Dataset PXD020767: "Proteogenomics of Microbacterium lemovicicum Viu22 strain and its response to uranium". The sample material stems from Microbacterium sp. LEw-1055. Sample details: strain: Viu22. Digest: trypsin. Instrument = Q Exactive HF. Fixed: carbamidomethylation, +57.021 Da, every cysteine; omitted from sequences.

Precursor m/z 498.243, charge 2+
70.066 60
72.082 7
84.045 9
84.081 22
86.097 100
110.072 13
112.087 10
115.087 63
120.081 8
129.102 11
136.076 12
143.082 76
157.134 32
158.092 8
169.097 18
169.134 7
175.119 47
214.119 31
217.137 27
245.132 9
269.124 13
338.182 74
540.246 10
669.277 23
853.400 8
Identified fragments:
175.12 → y1
338.18 → y2
540.25 → y4
669.28 → y5
853.40 → y7
143.08 → b2
214.12 → b3
158.09 → y1-NH3
115.09 → a2
84.05 → imm(E-H2O)
86.10 → imm(L/I)
112.09 → imm(R-NH3)
136.08 → imm(Y)
Match: AAAIESDYR
Probability: 99%
Other possibilities: n/a
PTMs: none
Chemical formula: C42H66N12O16
Intensity explained: 67%
Order taken from the database: S6-D7